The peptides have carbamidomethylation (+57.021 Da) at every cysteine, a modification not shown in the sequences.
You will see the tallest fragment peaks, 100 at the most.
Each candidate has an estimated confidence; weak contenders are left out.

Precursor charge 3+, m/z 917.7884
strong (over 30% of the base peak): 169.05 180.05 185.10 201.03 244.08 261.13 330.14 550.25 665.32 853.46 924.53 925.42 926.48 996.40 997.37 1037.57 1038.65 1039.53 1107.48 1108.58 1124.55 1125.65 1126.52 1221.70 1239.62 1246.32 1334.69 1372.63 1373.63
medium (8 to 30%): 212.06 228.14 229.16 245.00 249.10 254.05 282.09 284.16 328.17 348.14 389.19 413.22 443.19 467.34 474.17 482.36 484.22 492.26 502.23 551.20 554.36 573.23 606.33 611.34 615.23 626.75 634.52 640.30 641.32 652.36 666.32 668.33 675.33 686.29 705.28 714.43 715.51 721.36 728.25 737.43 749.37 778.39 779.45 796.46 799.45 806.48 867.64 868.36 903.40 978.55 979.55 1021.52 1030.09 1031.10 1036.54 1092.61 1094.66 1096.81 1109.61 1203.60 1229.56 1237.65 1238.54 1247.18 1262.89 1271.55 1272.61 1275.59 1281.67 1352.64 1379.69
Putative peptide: IM[Oxidation]SLVDPNHSGLVTFQAFIDFMSR[Label:13C(6)15N(4)]
Confidence: firm
Elemental formula: C117[13C]6H189N27[15N]4O36S2 | Monoisotopic mass: 2750.3436 Da | Error: -0.1 ppm | Bonds covered: 14 of 23 | Species: Homo sapiens | Measured neutral mass: 2750.343 Da
Identified fragments: y1 = 185.10, b2 = 261.13, b3-H2O = 330.14, b3 = 348.14, b4-H2O = 443.19, y4 = 550.25, y4 iso1 = 551.20, b12++ = 641.32, y5 = 665.32, y5 iso1 = 666.32, b6 = 675.33, y6 = 778.39, b8-H2O = 868.36, y7 = 925.42, y7 iso1 = 926.48, b18-H2O++ or y8-H2O = 978.55, y8 = 996.40, y19++ = 1096.81, y9 = 1124.55, y9 iso1 = 1125.65, y22++ = 1246.32, y10 = 1271.55, y10 iso1 = 1272.61, y11 = 1372.63, y11 iso1 = 1373.63, b13 = 1379.69

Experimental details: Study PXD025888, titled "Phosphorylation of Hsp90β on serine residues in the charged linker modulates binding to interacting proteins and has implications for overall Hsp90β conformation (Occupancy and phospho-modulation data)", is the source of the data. The sample was taken from Homo sapiens. Acquisition was done on Orbitrap Fusion. Fragments were measured at unit resolution, so match them within 0.5 m/z.